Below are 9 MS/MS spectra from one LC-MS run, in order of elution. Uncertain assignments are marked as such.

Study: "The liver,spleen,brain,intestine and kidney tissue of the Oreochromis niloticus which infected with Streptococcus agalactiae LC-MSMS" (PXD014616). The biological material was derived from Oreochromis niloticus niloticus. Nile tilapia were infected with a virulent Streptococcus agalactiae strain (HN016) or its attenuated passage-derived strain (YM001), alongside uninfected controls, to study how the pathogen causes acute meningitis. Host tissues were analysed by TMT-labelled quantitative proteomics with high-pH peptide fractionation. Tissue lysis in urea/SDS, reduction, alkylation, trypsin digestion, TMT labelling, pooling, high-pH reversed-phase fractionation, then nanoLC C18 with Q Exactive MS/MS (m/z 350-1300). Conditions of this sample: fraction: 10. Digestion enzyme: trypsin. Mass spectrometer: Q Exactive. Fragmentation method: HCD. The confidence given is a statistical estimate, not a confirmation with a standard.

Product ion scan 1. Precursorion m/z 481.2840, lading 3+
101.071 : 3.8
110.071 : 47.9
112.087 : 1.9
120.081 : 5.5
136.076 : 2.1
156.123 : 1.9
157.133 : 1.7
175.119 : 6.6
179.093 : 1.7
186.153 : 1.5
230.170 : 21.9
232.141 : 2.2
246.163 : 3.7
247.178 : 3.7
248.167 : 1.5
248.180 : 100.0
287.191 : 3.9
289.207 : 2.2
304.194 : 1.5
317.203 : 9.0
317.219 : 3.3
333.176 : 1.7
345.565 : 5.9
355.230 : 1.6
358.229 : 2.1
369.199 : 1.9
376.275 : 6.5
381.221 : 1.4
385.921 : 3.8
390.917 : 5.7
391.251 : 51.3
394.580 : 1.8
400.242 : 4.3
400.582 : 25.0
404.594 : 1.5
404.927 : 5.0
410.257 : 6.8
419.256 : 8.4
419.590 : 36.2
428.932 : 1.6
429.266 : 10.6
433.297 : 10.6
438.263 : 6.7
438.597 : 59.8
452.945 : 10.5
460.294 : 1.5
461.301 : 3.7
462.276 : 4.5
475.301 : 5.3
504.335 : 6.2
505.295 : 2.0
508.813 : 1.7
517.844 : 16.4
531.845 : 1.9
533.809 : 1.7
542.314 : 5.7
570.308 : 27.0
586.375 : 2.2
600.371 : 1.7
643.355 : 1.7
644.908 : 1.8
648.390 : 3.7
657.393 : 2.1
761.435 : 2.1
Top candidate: unassigned
Measured neutral mass: 1440.830 Da

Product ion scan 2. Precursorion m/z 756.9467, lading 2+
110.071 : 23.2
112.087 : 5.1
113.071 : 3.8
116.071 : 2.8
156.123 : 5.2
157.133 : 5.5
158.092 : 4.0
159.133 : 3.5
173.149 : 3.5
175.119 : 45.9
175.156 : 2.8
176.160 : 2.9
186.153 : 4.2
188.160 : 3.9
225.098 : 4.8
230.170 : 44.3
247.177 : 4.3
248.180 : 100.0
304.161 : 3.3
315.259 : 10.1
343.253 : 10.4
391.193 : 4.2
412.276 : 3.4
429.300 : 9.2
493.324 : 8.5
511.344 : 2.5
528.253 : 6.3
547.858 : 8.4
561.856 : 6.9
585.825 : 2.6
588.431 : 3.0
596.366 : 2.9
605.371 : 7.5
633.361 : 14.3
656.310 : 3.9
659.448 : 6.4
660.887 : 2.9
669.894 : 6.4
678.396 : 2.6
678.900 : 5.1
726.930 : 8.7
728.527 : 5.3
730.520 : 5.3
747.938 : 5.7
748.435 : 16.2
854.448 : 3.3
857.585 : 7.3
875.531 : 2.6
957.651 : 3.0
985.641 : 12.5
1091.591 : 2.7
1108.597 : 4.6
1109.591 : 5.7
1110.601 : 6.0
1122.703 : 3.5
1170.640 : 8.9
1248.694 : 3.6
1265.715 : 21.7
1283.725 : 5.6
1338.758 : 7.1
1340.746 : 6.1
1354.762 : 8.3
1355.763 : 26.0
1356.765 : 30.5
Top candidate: [TMT6plex]-LILPYRHSER
Confidence: 55%
Competing matches: something unlisted (confidence 45%)
Measured neutral mass: 1511.879 Da
Peak identities:
y1: 175.119
y2: 304.161
y3: 391.193
y4: 528.253
y9: 1170.640
y9(2+): 585.825
b1: 343.253
b6: 985.641
b6(2+): 493.324
b7: 1122.703
b7(2+): 561.856
b8(2+): 605.371
b9: 1338.758
b9(2+): 669.894
y1-NH3: 158.092
b8-H2O(2+): 596.366
b9-H2O(2+): 660.887
a1: 315.259
a6: 957.651
parent-H2O(2+): 747.938
parent-NH3(2+): 748.435
imm. H: 110.071
imm. R-NH3: 112.087
intact tag: 230.170

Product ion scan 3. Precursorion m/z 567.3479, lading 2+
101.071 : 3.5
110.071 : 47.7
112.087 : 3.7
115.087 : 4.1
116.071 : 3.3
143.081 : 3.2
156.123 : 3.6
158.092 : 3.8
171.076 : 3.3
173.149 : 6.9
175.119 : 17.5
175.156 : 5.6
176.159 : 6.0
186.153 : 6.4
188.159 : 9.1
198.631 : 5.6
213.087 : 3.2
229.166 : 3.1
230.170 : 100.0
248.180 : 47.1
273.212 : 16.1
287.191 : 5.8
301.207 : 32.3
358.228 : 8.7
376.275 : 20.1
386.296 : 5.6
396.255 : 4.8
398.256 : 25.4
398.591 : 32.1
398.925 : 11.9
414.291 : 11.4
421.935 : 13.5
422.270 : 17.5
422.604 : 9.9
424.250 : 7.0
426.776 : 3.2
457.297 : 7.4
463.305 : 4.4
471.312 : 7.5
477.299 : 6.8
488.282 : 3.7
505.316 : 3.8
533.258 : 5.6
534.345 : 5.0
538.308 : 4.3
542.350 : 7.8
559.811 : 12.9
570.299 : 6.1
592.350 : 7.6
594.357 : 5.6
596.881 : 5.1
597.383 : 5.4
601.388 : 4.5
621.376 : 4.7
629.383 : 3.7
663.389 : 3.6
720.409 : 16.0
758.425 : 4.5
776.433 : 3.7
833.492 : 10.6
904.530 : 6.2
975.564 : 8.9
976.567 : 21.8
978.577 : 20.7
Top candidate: [TMT6plex]-AIGASEK[TMT6plex]
Confidence: 85%
Competing matches: [TMT6plex]-ALGASEK[TMT6plex] (confidence 5%)
The I/L forms fit the peaks equally well.
Chemical formula: C44[13C]8H90N10[15N]2O15
Measured neutral mass: 1132.681 Da
Peak identities under the best match:
y1: 376.275
y2: 505.316
y3: 592.350
y4: 663.389
y5: 720.409
y6: 833.492
b1: 301.207
b2: 414.291
b3: 471.312
b4: 542.350
b5: 629.383
b6: 758.425
a1: 273.212
a2: 386.296
a5: 601.388
intact tag: 230.170

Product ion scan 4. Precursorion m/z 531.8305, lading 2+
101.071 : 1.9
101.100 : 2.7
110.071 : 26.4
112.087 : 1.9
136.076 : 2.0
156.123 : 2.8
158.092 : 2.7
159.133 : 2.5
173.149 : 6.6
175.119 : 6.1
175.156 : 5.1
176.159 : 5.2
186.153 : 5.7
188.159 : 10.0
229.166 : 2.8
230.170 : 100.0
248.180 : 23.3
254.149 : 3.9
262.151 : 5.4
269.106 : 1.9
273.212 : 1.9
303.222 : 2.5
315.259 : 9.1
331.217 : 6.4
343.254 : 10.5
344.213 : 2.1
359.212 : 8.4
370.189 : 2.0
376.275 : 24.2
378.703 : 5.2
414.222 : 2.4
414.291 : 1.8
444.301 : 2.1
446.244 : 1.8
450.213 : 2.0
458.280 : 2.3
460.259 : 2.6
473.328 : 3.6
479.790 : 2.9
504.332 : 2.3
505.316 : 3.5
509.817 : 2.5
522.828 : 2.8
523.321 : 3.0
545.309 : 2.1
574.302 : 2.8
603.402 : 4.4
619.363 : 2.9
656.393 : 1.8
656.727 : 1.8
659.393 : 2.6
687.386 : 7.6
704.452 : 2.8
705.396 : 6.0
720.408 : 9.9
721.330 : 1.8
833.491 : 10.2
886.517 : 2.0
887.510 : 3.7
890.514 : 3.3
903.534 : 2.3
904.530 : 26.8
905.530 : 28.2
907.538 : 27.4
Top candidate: unassigned
Measured neutral mass: 1061.646 Da

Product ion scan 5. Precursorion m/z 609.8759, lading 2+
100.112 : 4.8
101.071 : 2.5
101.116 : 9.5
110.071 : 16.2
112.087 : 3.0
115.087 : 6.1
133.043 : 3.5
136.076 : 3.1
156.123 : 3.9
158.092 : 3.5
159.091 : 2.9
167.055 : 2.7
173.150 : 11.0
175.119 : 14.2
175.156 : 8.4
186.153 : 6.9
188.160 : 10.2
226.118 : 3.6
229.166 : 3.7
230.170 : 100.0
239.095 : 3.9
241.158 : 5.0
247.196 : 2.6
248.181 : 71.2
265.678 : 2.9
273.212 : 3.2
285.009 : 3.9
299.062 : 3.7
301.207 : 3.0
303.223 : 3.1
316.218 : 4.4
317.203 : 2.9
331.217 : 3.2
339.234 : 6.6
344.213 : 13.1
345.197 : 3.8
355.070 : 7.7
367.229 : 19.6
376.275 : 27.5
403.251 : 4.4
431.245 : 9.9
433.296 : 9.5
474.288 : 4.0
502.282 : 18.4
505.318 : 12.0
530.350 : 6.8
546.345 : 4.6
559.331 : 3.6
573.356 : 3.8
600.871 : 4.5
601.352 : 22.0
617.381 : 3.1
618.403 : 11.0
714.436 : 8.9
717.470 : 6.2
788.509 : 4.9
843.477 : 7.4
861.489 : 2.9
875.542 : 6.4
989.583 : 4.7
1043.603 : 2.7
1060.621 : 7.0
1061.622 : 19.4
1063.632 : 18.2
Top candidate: [TMT6plex]-NSAVIEK[TMT6plex]
Confidence: 90%
Competing matches: none
Chemical formula: C48[13C]8H97N11[15N]2O16
Protein: Zgc:153184 (zgc:153184, A0A669DXC6)
Location: 68-74
Measured neutral mass: 1217.737 Da
Peak identities:
y1: 376.275
y2: 505.318
y3: 618.403
y4: 717.470
y5: 788.509
y6: 875.542
b1: 344.213
b2: 431.245
b3: 502.282
b4: 601.352
b5: 714.436
b6: 843.477
a1: 316.218
a2: 403.251
a3: 474.288
a4: 573.356
parent-H2O(2+): 600.871
intact tag: 230.170

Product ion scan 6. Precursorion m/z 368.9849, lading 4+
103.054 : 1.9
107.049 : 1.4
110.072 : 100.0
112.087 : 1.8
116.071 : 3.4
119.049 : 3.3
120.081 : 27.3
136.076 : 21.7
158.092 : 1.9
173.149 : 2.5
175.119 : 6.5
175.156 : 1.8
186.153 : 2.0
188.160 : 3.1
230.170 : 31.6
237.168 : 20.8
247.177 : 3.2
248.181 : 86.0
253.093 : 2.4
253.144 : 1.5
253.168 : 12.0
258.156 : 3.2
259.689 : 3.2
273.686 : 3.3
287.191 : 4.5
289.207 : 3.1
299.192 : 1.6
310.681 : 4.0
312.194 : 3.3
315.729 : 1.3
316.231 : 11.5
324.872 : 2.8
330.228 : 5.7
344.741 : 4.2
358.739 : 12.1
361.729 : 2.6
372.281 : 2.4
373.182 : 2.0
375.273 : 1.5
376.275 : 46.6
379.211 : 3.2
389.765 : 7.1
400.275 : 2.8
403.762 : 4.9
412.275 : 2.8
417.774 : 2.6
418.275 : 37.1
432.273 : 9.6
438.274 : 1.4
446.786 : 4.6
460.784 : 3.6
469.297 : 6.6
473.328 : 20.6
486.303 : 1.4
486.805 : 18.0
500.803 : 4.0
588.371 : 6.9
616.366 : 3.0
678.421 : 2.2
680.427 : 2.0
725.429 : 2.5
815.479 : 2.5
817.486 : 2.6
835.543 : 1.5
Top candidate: none found
Measured neutral mass: 1471.910 Da

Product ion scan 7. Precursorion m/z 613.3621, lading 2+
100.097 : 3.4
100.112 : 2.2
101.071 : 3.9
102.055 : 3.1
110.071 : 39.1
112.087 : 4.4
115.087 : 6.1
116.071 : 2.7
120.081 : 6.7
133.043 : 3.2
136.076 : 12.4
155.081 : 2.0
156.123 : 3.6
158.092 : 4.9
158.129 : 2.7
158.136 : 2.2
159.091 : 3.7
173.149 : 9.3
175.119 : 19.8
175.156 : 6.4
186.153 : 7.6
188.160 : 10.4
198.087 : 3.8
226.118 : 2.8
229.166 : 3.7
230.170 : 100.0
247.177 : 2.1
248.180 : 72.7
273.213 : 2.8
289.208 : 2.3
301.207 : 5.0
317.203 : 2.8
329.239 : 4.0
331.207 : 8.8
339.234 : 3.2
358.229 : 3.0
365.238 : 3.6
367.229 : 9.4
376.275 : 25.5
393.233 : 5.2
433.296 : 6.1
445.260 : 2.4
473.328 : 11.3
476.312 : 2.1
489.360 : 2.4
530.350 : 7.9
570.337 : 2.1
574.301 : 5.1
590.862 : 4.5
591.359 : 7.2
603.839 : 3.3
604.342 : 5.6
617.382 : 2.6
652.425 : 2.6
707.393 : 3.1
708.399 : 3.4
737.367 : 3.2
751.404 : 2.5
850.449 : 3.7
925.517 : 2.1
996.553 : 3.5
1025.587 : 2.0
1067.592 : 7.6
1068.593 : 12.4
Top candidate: unknown
Measured neutral mass: 1224.710 Da

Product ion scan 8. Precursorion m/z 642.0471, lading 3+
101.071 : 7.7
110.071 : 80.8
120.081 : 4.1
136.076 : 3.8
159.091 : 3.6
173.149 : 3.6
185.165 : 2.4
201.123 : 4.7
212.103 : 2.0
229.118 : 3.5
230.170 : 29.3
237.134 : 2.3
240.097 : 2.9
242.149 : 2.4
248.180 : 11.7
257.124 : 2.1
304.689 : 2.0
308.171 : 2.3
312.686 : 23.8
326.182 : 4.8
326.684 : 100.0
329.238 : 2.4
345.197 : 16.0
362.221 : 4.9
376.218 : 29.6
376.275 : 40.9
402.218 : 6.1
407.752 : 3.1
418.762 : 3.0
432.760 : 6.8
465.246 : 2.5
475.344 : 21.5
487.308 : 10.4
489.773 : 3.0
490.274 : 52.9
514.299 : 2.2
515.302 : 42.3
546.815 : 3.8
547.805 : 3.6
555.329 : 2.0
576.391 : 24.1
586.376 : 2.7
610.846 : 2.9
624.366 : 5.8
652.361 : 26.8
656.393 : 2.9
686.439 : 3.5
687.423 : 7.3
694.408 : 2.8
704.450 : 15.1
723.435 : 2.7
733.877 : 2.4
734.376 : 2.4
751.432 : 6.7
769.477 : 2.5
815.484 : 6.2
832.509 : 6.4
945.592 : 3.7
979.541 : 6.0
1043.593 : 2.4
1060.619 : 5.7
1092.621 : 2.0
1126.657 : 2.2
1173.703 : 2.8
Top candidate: no peptide assigned
Measured neutral mass: 1923.119 Da

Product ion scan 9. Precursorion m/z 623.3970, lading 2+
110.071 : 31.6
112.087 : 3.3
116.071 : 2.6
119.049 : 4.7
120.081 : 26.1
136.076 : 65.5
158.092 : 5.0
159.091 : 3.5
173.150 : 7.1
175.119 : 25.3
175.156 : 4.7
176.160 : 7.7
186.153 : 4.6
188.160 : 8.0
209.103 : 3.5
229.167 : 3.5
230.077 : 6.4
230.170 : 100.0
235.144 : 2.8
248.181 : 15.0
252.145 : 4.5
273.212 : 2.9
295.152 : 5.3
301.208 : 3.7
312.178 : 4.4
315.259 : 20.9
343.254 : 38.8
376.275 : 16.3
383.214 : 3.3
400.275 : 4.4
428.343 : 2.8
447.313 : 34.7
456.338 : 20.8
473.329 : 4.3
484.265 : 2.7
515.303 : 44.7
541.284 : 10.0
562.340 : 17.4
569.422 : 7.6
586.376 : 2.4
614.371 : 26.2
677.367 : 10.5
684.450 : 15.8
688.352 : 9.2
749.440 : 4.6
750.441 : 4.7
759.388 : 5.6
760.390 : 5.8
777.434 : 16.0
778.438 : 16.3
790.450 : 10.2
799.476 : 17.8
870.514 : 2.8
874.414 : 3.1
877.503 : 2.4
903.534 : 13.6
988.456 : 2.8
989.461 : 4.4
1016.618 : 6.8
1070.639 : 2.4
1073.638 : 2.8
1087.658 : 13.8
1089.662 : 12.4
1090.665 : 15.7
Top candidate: [TMT6plex]-LLLDDAK[TMT6plex]
Confidence: 90%
Competing matches: none
Chemical formula: C51[13C]8H102N10[15N]2O16
Measured neutral mass: 1244.779 Da
Peak identities:
y1: 376.275
y2: 447.313
y3: 562.340
y4: 677.367
y5: 790.450
y6: 903.534
b1: 343.254
b2: 456.338
b3: 569.422
b4: 684.450
b5: 799.476
b6: 870.514
a1: 315.259
a2: 428.343
intact tag: 230.170
Looks chimeric with: [TMT6plex]-LGDVYVNDAFGTAHR, charge 3, m/z 621.99; its peaks: y1 175.119, y2 312.178, y3 383.214, b2 400.275, y4 484.265, b3 515.303, y5 541.284, b4 614.371, y6 688.352, y7 759.388, b5 777.434, y8 874.414, y9 988.456